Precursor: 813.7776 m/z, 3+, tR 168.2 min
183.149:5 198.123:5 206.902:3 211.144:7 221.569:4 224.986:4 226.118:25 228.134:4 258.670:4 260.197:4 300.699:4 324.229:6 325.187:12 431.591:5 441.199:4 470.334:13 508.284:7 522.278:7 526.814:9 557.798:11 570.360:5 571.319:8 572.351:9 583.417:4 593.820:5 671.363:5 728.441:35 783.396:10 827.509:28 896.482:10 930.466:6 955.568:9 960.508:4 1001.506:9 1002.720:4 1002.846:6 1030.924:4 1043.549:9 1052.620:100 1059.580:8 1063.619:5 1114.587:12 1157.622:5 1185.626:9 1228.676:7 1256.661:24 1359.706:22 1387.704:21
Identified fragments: y5 = 572.351, y7 +GV = 728.441, y8 +V = 827.509, y9 +Q = 955.568, y10 +P = 1052.620, y10++ = 526.814, b5 = 571.319, b7 +PD = 783.396, b8 +L = 896.482, b9 +F = 1043.549, b9++ = 522.278, b10 +A = 1114.587, b10++ = 557.798, b11 +A = 1185.626, b12 +A = 1256.661, b13 +M = 1387.704, a12 = 1228.676, a13 = 1359.706, int(PQ-CO) = 198.123, int(PQ) = 226.118, int(QV) = 228.134, int(PQV) = 325.187
Leading candidate: AITERPDLFAAAMPQVGVLNAVR, firm, 99%
Calculated monoisotopic mass: 2438.3104 Da
Share of listed intensity explained: 74%
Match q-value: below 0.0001
Taxon: Chlorobaculum tepidum
Observed mass: 2438.311 Da
Order not fixed by the main ion series: A1-R5, P6-D7, G17-V18, L19-R23

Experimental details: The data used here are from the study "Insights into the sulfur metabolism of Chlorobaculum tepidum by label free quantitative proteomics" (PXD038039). This one is from Chlorobaculum tepidum TLS. Sample details: material: whole cell lysate; time: 40 hours post incubation. Proteins were proteolysed with trypsin. Fragmentation used: HCD.